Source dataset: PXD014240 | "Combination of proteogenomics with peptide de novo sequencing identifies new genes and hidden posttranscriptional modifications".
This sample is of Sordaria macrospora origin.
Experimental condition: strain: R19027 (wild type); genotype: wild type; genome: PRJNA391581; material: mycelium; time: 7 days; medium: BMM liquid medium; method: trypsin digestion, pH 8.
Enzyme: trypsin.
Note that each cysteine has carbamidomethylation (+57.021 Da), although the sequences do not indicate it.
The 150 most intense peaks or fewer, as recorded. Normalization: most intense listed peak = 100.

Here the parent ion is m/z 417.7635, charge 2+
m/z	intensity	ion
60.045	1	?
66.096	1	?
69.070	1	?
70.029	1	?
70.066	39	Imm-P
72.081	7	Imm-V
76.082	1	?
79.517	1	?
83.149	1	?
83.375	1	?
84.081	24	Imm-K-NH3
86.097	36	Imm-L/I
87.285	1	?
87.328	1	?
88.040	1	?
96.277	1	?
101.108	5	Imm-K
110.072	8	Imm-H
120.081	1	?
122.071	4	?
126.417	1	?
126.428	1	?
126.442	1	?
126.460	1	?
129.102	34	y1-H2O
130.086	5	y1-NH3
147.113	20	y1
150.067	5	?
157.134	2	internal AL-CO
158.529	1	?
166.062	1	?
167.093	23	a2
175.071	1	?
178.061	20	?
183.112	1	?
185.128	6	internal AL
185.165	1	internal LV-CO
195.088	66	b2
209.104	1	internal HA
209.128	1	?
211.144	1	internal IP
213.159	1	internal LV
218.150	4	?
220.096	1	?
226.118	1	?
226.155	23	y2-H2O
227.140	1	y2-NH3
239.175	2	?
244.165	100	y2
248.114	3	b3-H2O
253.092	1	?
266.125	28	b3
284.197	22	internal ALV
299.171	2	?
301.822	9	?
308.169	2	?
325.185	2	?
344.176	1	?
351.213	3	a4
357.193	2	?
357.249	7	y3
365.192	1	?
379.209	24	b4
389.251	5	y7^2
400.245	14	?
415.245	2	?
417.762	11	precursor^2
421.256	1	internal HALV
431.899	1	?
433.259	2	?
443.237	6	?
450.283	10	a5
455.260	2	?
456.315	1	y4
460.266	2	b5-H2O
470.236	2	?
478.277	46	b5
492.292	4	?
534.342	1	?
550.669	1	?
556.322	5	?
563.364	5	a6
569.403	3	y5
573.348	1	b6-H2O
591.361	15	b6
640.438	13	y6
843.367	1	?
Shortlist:
1) GHALVIPK (99%)
Modifications: none
Calculated mass: 833.5123 Da
Bonds covered: 7 of 7
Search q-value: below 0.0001
Protein match: Adenosine 5'-monophosphoramidase HNT1 (SMACR_05912, A0A8S9A0D2)
Species: Sordaria macrospora
Precursor neutral mass: 833.512 Da